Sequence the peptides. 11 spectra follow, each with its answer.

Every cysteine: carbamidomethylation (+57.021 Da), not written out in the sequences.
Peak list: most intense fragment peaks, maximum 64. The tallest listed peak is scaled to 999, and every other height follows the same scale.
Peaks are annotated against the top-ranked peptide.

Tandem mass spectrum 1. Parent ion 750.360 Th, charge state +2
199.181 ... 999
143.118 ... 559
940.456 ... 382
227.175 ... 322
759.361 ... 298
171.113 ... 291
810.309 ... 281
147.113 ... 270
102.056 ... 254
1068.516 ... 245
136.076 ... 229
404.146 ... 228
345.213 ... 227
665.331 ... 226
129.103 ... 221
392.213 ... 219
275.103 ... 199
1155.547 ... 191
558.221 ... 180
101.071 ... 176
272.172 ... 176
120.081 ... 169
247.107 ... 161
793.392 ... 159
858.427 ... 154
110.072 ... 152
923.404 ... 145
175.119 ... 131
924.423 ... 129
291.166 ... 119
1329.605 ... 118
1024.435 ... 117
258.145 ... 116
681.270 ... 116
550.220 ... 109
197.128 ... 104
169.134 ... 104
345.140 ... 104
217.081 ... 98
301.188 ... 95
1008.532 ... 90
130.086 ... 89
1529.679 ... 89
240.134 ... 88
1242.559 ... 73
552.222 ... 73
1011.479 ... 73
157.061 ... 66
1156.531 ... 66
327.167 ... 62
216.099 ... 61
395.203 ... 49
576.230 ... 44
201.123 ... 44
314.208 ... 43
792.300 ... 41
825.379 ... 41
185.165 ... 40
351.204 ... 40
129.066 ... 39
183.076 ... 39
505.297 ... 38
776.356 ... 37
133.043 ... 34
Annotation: 101.07 (Imm-Q), 120.08 (Imm-F), 129.10 (y_1-18), 130.09 (y_1-17), 133.04 (Imm-C(cam)), 143.12 (a_2), 147.11 (y_1), 171.11 (b_2), 216.10 (internal SGA), 240.13 (b_3-18), 258.15 (b_3), 291.17 (y_3), 327.17 (b_4-18), 392.21 (y_4), 505.30 (y_5), 665.33 (y_6), 776.36 (y_7-17), 793.39 (y_7), 940.46 (y_8), 1011.48 (y_9), 1068.52 (y_10), 1155.55 (y_11), 1329.61 (y_13)
Leading candidate: GISSSGAFQCLTGSK (99%)
Mods: only the fixed ones | Chemical formula: C62H102N18O23S | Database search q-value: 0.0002 | From protein: Glucosidase 2 subunit beta (Tb07.29K4.250, Q57VU0) | Residues: 38-52 | Organism: Trypanosoma brucei

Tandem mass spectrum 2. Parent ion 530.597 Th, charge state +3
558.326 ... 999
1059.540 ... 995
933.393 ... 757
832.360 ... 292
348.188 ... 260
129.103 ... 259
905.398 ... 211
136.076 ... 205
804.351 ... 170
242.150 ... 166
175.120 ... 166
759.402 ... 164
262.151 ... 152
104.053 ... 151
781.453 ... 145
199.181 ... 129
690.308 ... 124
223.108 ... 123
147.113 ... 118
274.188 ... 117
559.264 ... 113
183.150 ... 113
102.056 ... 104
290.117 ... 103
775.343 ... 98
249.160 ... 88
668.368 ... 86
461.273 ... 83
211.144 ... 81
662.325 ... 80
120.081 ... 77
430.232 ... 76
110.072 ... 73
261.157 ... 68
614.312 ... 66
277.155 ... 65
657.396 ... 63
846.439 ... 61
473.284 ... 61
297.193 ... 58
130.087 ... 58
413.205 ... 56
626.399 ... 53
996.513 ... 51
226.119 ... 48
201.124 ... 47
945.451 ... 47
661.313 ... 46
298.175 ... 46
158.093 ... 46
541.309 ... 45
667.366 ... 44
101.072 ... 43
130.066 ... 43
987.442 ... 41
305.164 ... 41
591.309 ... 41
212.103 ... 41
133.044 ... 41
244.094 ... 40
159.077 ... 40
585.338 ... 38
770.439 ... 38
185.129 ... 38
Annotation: 102.06 (Imm-E), 104.05 (Imm-M), 129.10 (y_1-18), 130.09 (y_1-17), 133.04 (Imm-C(cam)), 147.11 (y_1), 261.16 (y_2), 298.18 (internal PLS), 348.19 (y_3), 461.27 (y_4), 558.33 (y_5), 559.26 (b_4), 657.40 (y_6), 690.31 (b_5), 804.35 (b_6), 905.40 (a_7), 933.39 (b_7)
Leading candidate: LRECMNEVPLSNK (99%)
Mods: only the fixed ones | Chemical formula: C65H112N20O22S2 | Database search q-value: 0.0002 | From protein: PIH1 N-terminal domain-containing protein (Tb10.389.0670, Q388W0) | Residues: 676-688 | Organism: Trypanosoma brucei

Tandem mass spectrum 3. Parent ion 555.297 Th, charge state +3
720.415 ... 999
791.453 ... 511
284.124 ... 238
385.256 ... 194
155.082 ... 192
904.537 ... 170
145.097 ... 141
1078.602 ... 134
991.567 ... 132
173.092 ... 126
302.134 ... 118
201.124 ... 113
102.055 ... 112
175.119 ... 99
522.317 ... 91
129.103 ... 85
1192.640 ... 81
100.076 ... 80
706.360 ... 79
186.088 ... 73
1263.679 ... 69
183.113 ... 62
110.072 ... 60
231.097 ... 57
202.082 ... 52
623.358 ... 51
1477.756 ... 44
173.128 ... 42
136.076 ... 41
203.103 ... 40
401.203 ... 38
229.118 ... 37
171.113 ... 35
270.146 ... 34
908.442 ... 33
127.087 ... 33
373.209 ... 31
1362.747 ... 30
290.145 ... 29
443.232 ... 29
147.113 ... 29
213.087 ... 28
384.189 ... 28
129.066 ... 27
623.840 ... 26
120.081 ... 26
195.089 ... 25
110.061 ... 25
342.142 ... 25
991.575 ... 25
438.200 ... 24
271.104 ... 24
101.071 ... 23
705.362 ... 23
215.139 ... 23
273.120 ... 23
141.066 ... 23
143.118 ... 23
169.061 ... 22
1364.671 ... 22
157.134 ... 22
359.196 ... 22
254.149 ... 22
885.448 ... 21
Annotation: 102.06 (Imm-E), 110.07 (Imm-H), 143.12 (internal VA-28), 145.10 (a_2), 155.08 (b_2-18), 171.11 (internal VA), 173.09 (b_2), 173.13 (internal SL-28), 175.12 (y_1), 183.11 (internal SL-18), 186.09 (internal AN), 201.12 (internal SL), 202.08 (internal NS), 203.10 (internal TE-28), 213.09 (internal TE-18), 229.12 (internal EV), 231.10 (internal TE), 270.15 (internal APT), 273.12 (internal ANS), 284.12 (b_3-18), 302.13 (b_3), 359.20 (internal SSLA), 373.21 (a_4), 385.26 (y_3), 401.20 (b_4), 522.32 (y_4), 623.36 (y_5), 720.42 (y_6), 791.45 (y_7), 904.54 (y_8), 991.57 (y_9), 1078.60 (y_10), 1192.64 (y_11), 1263.68 (y_12), 1362.75 (y_13)
Leading candidate: ATEVANSSLAPTHPIR (99%)
Mods: none | Chemical formula: C71H118N22O24 | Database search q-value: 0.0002 | From protein: 14-3-3-like protein, putative (Tb11.01.1290, Q383X6) | Residues: 179-194 | Organism: Trypanosoma brucei

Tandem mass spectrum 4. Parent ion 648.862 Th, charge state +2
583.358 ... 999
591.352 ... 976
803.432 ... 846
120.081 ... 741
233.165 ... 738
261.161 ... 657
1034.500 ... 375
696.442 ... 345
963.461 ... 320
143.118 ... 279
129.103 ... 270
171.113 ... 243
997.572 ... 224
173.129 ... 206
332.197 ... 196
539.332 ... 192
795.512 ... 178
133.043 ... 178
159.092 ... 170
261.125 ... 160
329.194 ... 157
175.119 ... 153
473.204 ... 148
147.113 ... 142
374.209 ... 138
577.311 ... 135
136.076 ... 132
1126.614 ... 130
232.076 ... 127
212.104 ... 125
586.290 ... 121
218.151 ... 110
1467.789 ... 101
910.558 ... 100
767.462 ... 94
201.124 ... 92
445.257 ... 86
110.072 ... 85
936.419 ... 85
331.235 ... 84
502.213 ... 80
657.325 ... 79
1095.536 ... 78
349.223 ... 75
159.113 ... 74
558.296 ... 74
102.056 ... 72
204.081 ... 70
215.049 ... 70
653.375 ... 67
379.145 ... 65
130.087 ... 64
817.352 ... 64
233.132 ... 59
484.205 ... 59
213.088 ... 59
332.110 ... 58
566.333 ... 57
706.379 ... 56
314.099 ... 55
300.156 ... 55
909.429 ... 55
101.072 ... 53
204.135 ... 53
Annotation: 102.06 (Imm-E), 143.12 (a_2), 171.11 (b_2), 175.12 (y_1), 300.16 (b_3), 314.10 (internal ESD-18), 332.11 (internal ESD), 484.21 (b_5-18), 502.21 (b_5), 566.33 (y_5-17), 583.36 (y_5), 696.44 (y_6), 795.51 (y_7), 997.57 (y_9), 1126.61 (y_10)
Leading candidate: AVESDVLPPLTR (99%)
Mods: none | Chemical formula: C57H97N15O19 | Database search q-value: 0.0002 | From protein: V-type ATPase, C subunit, putative (Tb06.30P15.380, Q586H7) | Residues: 2-13 | Organism: Trypanosoma brucei

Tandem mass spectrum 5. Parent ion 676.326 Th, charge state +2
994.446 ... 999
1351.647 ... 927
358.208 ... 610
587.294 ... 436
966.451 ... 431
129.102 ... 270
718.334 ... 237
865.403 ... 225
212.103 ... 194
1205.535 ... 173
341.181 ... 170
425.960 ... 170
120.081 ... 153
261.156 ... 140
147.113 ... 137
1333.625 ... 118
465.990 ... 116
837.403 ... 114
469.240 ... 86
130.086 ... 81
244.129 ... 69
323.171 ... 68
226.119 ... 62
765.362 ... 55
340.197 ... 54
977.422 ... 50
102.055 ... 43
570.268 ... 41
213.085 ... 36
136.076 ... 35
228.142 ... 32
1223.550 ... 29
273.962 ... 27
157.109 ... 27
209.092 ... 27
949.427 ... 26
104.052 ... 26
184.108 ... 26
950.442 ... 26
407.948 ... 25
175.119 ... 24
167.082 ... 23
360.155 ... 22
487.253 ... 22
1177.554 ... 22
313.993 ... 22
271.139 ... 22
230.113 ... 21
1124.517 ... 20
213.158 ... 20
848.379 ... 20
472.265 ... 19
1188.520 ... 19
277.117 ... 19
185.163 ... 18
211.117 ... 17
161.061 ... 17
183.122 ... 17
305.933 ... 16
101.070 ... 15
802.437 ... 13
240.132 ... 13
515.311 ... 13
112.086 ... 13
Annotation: 102.06 (Imm-E), 104.05 (Imm-M), 112.09 (Imm-R-17), 120.08 (Imm-F), 129.10 (y_1-18), 130.09 (y_1-17), 147.11 (y_1), 184.11 (internal PN-28), 211.12 (b_2-17), 212.10 (internal PN), 228.14 (b_2), 244.13 (y_2-17), 261.16 (y_2), 277.12 (internal FE), 340.20 (y_3-18), 341.18 (y_3-17), 358.21 (y_3), 360.16 (internal PFD), 469.24 (y_4-18), 472.27 (b_4), 487.25 (y_4), 570.27 (b_5-17), 587.29 (b_5), 718.33 (b_6), 765.36 (y_6), 837.40 (a_7), 848.38 (b_7-17), 865.40 (b_7), 966.45 (a_8), 977.42 (b_8-17), 994.45 (b_8), 1124.52 (y_9), 1177.55 (a_10), 1188.52 (b_10-17), 1205.54 (b_10), 1351.65 (prec)
Leading candidate: RAPFDMFEPNK (99%)
Mods: none | Chemical formula: C61H90N16O17S | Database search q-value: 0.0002 | From protein: Heat shock protein 83 (HSP83, P12861) | Residues: 321-331 | Organism: Trypanosoma brucei

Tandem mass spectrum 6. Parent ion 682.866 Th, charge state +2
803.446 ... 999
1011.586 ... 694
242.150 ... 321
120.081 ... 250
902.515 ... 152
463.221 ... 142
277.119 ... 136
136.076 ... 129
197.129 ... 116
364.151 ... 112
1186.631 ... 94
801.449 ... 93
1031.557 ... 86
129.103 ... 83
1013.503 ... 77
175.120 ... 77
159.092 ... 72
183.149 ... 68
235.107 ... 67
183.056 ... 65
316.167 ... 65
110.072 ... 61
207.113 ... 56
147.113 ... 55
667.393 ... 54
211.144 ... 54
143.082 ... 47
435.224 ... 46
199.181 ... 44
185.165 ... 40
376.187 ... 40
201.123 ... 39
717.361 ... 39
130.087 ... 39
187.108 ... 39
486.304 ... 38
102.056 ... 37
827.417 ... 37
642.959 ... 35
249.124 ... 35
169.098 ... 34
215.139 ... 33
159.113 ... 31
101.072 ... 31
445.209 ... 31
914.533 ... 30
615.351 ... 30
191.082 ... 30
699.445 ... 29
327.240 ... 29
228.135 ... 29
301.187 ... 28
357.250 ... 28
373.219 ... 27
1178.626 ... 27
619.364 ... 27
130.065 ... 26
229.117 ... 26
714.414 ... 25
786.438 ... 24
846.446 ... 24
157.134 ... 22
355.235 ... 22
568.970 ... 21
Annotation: 102.06 (Imm-E), 120.08 (Imm-F), 159.11 (a_2), 169.10 (b_2-18), 175.12 (y_1), 187.11 (b_2), 316.17 (b_3-18), 364.15 (internal SFE), 376.19 (internal FEV), 435.22 (a_4), 445.21 (b_4-18), 463.22 (b_4), 619.36 (y_5), 803.45 (y_7), 902.52 (y_8), 1031.56 (y_9), 1178.63 (y_10)
Leading candidate: VSFEVPSTIVMR (99%)
Mods: none | Chemical formula: C61H101N15O18S | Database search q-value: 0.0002 | From protein: IC97/Casc1 N-terminal domain-containing protein (Tb04.5E12.1080, Q57ZZ4) | Residues: 391-402 | Organism: Trypanosoma brucei

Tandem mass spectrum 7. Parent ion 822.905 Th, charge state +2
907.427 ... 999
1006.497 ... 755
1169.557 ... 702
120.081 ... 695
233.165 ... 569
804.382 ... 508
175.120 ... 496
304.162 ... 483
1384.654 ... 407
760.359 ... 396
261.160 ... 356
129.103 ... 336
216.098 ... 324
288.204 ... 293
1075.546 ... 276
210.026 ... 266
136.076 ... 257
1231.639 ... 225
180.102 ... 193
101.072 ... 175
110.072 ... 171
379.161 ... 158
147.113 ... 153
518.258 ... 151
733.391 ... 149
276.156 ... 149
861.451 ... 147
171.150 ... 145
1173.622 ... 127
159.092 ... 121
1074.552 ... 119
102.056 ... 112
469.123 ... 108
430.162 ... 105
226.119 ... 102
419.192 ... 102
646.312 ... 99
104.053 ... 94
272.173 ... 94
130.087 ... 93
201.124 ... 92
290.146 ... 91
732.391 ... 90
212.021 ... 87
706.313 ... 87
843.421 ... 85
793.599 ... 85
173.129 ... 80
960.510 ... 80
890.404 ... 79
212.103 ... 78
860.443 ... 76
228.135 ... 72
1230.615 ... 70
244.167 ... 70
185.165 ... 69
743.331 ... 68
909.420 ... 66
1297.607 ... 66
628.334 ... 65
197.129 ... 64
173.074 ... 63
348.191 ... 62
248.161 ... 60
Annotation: 101.07 (Imm-Q), 102.06 (Imm-E), 120.08 (Imm-F), 136.08 (Imm-Y), 175.12 (y_1), 216.10 (internal SQ), 228.14 (internal QV), 233.17 (a_2), 261.16 (b_2), 304.16 (y_2), 348.19 (b_3), 379.16 (internal SQY), 419.19 (y_3), 518.26 (y_4), 646.31 (y_5), 743.33 (y_6-17), 760.36 (y_6), 890.40 (y_7-17), 907.43 (y_7), 1006.50 (y_8), 1169.56 (y_9), 1297.61 (y_10), 1384.65 (y_11)
Leading candidate: LFSQYVFNQVDER (99%)
Mods: none | Chemical formula: C75H109N19O23 | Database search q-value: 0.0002 | From protein: Pab1p-dependent poly(A) ribonuclease subunit, putative (Tb11.01.5540, Q382E0) | Residues: 422-434 | Organism: Trypanosoma brucei

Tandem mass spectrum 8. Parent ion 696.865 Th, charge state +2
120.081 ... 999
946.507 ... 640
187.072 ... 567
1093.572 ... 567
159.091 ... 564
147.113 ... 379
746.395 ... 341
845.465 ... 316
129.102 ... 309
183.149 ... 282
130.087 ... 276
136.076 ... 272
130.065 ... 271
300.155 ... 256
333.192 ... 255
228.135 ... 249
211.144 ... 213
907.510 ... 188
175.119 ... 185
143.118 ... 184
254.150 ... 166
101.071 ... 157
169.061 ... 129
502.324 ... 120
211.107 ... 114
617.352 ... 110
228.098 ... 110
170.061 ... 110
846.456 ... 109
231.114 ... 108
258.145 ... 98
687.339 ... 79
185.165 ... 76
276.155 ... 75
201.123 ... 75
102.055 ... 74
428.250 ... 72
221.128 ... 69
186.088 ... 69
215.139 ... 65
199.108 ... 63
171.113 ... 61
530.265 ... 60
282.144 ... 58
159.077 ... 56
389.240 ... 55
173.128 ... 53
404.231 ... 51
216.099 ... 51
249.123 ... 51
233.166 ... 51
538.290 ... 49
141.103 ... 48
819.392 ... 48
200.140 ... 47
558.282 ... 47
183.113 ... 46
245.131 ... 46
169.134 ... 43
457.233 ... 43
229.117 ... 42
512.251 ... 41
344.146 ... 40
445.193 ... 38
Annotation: 102.06 (a_1), 120.08 (Imm-F), 129.10 (y_1-18), 130.09 (y_1-17), 143.12 (internal GI-28), 147.11 (y_1), 159.08 (a_2), 169.06 (b_2-18), 171.11 (internal GI), 173.13 (internal TV-28), 183.11 (internal TV-18), 187.07 (b_2), 201.12 (internal TV), 211.11 (internal VE-18), 221.13 (internal FT-28), 229.12 (internal VE), 231.11 (internal FT-18), 249.12 (internal FT), 258.15 (y_2-18), 276.16 (y_2), 282.14 (b_3-18), 300.16 (b_3), 344.15 (internal VED), 389.24 (y_3), 445.19 (internal TVED), 457.23 (internal VEDL), 502.32 (y_4), 530.27 (b_5-18), 538.29 (y_9-18^2+), 617.35 (y_5), 746.40 (y_6), 845.47 (y_7), 946.51 (y_8), 1093.57 (y_9)
Leading candidate: EGIFTVEDLIEK (99%)
Mods: none | Chemical formula: C63H101N13O22 | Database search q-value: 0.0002 | From protein: DNA polymerase (Tb05.26K5.520, D6XGL4) | Residues: 119-130 | Organism: Trypanosoma brucei

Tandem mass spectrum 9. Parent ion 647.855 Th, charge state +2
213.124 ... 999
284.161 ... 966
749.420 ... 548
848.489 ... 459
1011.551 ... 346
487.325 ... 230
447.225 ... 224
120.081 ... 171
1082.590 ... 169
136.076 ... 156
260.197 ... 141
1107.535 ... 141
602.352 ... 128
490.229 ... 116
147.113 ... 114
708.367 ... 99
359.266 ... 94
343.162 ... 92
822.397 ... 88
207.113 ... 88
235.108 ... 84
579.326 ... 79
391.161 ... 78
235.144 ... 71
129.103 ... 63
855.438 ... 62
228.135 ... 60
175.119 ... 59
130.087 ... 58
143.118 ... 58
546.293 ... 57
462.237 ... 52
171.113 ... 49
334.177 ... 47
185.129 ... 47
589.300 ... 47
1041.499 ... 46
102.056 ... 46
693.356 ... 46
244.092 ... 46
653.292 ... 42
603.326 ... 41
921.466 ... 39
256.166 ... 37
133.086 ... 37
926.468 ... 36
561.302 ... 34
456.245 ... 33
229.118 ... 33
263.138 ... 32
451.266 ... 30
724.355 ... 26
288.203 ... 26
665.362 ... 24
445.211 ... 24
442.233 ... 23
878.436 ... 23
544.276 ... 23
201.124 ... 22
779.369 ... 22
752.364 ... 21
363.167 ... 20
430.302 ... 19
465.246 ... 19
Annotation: 120.08 (Imm-F), 129.10 (y_1-18), 130.09 (y_1-17), 136.08 (Imm-Y), 143.12 (internal VA-28), 147.11 (y_1), 171.11 (internal VA), 185.13 (a_2), 207.11 (internal AY-28), 213.12 (b_2), 228.14 (internal GAV), 235.11 (internal AY), 235.14 (internal YV-28), 244.09 (internal DGA), 256.17 (a_3), 260.20 (y_2), 263.14 (internal YV), 284.16 (b_3), 334.18 (internal VAY), 343.16 (internal DGAV), 359.27 (y_3), 391.16 (internal FDGA), 430.30 (y_4), 447.23 (b_4), 487.33 (y_5), 546.29 (b_5), 602.35 (y_6), 665.36 (a_6), 693.36 (b_6), 749.42 (y_7), 848.49 (y_8), 1011.55 (y_9), 1082.59 (y_10)
Leading candidate: (ac)-AVAYVFDGAVLK (99%)
Mods: acetylation on the N-terminus | Chemical formula: C62H95N13O17 | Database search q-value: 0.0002 | From protein: RING-type domain-containing protein (Tb11.02.2470, Q385T2) | Residues: 2-13 | Organism: Trypanosoma brucei

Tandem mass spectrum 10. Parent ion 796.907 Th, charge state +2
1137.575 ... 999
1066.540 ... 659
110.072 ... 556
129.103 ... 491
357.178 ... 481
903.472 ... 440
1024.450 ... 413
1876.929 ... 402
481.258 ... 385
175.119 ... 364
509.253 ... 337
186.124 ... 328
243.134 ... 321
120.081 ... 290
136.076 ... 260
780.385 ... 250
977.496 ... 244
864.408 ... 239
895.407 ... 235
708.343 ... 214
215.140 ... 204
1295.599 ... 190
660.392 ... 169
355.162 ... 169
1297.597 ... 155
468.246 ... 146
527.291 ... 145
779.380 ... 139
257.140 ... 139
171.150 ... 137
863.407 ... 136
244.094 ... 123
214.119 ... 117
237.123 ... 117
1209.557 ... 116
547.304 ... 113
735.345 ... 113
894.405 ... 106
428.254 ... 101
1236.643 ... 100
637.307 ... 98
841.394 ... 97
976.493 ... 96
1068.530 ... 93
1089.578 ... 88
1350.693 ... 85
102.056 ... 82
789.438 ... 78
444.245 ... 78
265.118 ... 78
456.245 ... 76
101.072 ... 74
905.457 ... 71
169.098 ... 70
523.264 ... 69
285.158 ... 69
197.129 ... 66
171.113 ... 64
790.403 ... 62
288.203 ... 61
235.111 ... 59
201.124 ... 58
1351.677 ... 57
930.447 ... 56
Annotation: 102.06 (Imm-E), 136.08 (Imm-Y), 175.12 (y_1), 215.14 (a_2), 243.13 (b_2), 285.16 (internal NVA), 288.20 (y_2), 357.18 (b_3), 428.25 (a_4), 456.25 (b_4), 547.30 (y_4), 660.39 (y_5), 789.44 (y_6), 903.47 (y_7), 1066.54 (y_8), 1137.58 (y_9), 1236.64 (y_10), 1350.69 (y_11)
Leading candidate: LENVAYNELCVLR (99%)
Mods: only the fixed ones | Chemical formula: C69H113N19O22S | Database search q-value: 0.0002 | From protein: Uncharacterized protein (Tb10.70.4840, Q38BW4) | Residues: 125-137 | Organism: Trypanosoma brucei

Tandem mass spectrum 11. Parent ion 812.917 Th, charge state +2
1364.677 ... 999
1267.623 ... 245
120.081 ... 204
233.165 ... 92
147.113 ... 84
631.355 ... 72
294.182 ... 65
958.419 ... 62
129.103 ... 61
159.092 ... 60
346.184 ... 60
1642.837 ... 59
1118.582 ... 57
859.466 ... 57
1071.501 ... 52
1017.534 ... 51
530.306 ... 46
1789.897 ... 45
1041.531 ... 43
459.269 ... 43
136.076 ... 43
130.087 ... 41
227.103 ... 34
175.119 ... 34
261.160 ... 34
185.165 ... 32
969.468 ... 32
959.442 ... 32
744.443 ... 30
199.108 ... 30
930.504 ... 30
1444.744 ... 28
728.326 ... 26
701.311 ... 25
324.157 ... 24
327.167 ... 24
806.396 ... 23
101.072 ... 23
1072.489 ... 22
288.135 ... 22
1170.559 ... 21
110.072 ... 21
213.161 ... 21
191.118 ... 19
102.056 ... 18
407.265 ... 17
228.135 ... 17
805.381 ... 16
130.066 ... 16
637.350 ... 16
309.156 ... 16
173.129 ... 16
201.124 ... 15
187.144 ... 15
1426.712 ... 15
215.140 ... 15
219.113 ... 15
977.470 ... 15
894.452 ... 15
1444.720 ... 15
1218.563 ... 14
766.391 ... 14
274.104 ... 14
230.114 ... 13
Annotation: 101.07 (Imm-Q), 102.06 (Imm-E), 120.08 (Imm-F), 129.10 (y_1-18), 130.09 (y_1-17), 147.11 (y_1), 199.11 (internal PE-28), 227.10 (internal PE), 233.17 (a_2), 261.16 (b_2), 294.18 (y_2), 324.16 (internal PPE), 407.27 (y_3), 637.35 (y_5), 728.33 (internal PPEFQE), 766.39 (y_6), 894.45 (y_7), 1041.53 (y_8), 1071.50 (b_9-18), 1072.49 (b_9-17), 1170.56 (y_9), 1218.56 (b_10), 1267.62 (y_10), 1364.68 (y_11)
Leading candidate: FLPPEFQETELFK (99%)
Mods: none | Chemical formula: C79H113N15O22 | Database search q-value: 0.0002 | From protein: RNA-binding protein, putative (Tb08.29H22.860, Q57VZ0) | Residues: 157-169 | Organism: Trypanosoma brucei

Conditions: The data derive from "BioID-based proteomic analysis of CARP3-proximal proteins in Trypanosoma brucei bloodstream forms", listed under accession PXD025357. In terms of species, the sample is from Trypanosoma brucei. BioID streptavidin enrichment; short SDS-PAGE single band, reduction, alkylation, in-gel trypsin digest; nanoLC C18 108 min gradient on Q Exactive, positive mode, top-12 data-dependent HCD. Proteolytic enzyme: trypsin. Acquisition instrument: Q Exactive. Multiply charged fragments may be listed at their singly charged m/z, since the data were charge-deconvoluted.